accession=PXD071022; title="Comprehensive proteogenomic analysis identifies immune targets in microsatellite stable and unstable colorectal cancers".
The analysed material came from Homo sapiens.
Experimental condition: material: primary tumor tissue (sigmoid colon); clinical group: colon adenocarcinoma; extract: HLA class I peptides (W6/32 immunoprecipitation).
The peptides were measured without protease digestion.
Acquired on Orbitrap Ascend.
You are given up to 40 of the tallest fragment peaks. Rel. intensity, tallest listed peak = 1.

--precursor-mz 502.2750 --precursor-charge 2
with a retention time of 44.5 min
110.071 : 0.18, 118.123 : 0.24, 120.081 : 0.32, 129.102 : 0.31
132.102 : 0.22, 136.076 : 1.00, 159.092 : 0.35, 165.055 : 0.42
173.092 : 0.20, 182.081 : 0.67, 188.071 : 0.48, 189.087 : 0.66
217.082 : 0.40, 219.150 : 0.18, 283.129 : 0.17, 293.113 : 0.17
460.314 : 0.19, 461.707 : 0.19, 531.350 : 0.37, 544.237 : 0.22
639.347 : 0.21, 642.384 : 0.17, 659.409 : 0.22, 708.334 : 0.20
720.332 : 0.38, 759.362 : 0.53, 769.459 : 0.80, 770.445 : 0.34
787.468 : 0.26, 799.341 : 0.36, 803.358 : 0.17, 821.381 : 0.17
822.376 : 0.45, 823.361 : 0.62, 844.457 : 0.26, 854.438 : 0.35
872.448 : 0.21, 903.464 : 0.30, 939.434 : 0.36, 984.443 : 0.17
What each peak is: y1 +L (132.102); y4 +KSL (460.314); y5 +A (531.350); y6 +Q (659.409); y7 +Q (787.468); b2 +SE (217.082); b5 +QQA (544.237); b7 +KS (759.362); b8 +L (872.448); y6-NH3 (642.384); y7-H2O (769.459); y7-NH3 (770.445); b8-H2O (854.438); a2 (189.087); a8 (844.457)
Candidates, best first: {"SEQQAKSLL": 0.99}
PTMs: none; Theoretical neutral mass: 1002.5346 Da; Error: +0.9 ppm; Intensity explained: 39%; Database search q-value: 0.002; Precursor neutral mass: 1002.535 Da